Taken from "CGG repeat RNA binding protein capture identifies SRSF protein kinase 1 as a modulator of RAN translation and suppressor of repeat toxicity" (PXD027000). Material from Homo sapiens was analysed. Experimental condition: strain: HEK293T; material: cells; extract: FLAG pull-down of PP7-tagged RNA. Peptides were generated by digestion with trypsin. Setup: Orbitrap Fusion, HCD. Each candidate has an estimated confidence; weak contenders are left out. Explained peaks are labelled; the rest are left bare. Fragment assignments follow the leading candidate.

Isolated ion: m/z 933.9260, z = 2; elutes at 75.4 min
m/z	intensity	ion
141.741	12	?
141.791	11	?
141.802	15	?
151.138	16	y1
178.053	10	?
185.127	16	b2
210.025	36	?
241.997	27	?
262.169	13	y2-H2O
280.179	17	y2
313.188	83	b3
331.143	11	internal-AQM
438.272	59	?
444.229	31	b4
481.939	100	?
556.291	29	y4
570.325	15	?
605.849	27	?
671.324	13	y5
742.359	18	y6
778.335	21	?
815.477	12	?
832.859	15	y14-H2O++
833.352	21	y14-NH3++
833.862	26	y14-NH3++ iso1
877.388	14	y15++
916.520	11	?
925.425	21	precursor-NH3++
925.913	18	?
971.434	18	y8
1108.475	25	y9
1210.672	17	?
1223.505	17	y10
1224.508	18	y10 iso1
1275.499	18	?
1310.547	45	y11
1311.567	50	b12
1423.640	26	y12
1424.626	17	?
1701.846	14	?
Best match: LAQMISDHNDADFEEK[+4.0251]
Assignment confidence: secure, 99%
Other candidates: none in contention
Formula: C78H115[2H]4N21O30S | Explained intensity: 55% | Protein: Ubiquitin-associated protein 2-like (UBAP2L, Q14157) | Protein's organism: Homo sapiens | Measured neutral mass: 1865.837 Da | Order taken from the database: N9-D10, F13-E14